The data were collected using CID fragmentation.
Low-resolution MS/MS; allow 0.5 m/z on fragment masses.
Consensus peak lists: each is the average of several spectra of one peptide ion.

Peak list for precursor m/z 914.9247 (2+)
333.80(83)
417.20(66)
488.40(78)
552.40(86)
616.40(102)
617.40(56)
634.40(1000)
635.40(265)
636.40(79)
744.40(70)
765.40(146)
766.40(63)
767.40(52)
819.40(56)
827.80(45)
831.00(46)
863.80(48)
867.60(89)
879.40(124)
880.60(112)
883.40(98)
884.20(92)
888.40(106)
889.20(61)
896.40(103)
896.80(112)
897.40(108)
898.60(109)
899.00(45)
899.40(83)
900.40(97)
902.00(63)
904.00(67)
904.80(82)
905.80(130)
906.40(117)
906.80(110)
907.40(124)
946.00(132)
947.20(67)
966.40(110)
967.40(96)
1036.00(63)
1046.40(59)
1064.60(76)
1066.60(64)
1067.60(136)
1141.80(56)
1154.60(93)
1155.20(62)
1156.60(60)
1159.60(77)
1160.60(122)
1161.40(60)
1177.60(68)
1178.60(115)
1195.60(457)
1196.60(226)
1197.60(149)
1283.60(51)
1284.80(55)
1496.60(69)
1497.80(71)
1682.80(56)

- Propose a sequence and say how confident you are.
  VALDFESTSNMPGFDAK
Confidence in the match: 0.99
Lower-ranked matches: none

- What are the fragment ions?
  m/z 634.40: y6
m/z 1195.60: b11
m/z 635.40: y6 isotope
m/z 1196.60: b11 isotope
m/z 765.40: y7
m/z 1067.60: y10
m/z 905.80: precursor-H2O++
m/z 879.40: y8
m/z 1178.60: b11-NH3
m/z 966.40: y9
m/z 616.40: y6-H2O
m/z 1154.60: y11
m/z 1064.60: b10
m/z 744.40: b7-H2O
m/z 1496.60: b14
m/z 1177.60: b11-H2O
m/z 766.40: y7 isotope
m/z 1046.40: b10-H2O
m/z 1682.80: b16
m/z 1283.60: y12

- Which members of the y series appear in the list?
  y6, y7, y8, y9, y10, y11 and y12.